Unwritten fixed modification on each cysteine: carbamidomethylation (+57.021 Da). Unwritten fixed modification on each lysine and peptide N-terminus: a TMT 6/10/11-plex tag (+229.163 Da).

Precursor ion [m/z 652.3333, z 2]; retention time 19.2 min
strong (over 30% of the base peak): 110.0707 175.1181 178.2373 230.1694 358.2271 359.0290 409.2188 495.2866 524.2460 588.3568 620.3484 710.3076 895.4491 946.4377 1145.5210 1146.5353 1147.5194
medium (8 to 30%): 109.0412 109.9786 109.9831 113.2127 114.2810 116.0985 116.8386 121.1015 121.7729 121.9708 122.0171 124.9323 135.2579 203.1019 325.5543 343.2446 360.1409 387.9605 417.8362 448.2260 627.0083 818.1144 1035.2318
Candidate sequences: {"QHVADDYAR": 0.99}
PTMs: only the fixed ones
Formula: C53[13C]4H87N16[15N]O18
Mass error: +0.1 ppm
Cleavages seen: 6 of 8
From protein: Lysosomal alpha-mannosidase (MAN2B1, O46432)
Position in protein: 457-465
Protein's organism: Felis catus
Neutral mass: 1302.652 Da
Order taken from the database: A4-D5, Y7-A8
Fragment matches:
110.0707: imm(H)
175.1181: y1
230.1694: whole tag
358.2271: b1
409.2188: y3
448.2260: b6++
495.2866: b2
524.2460: y4
710.3076: y6
895.4491: b6
946.4377: y8

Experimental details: The sample is from Felis catus. Sample conditions: material: kidney cortex. Proteolysis: trypsin. Measured on Orbitrap Fusion Lumos.